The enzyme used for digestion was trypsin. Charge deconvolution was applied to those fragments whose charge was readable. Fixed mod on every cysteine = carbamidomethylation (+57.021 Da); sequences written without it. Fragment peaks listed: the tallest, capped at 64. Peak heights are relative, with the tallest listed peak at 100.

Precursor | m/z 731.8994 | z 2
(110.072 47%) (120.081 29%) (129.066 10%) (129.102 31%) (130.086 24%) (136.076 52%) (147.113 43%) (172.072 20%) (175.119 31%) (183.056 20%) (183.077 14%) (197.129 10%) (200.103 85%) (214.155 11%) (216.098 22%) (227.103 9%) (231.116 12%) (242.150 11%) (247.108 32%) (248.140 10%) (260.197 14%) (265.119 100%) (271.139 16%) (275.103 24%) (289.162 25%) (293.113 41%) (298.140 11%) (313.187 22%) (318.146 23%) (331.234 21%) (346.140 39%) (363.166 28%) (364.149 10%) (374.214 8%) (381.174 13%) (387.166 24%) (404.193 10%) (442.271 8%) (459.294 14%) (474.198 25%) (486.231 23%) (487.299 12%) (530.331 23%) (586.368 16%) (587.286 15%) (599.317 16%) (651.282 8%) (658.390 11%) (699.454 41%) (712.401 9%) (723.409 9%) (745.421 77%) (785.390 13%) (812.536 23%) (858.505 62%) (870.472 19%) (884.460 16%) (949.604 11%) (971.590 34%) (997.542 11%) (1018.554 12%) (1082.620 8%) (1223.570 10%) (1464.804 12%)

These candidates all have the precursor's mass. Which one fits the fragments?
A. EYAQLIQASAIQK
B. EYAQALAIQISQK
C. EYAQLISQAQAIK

C. A count of matched b and y ions gives 7 for A, 4 for B and 11 for C.

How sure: near certain
Interpreted peaks: y1-18 at 129.102 | y1-17 at 130.086 | Y immonium at 136.076 | y1 at 147.113 | internal-AQ at 200.103 | internal-QL-28 at 214.155 | internal-SQ at 216.098 | internal-QL at 242.150 | y2 at 260.197 | a2 at 265.119 | internal-AQA at 271.139 | b2-18 at 275.103 | b2 at 293.113 | internal-AQL at 313.187 | y3 at 331.234 | b3-18 at 346.140 | internal-YAQ at 363.166 | b3 at 364.149 | y4-17 at 442.271 | y4 at 459.294 | b4-18 at 474.198 | y5 at 530.331 | b5-18 at 587.286 | y6 at 658.390 | y7 at 745.421 | y8 at 858.505 | y9 at 971.590 | y10-17 at 1082.620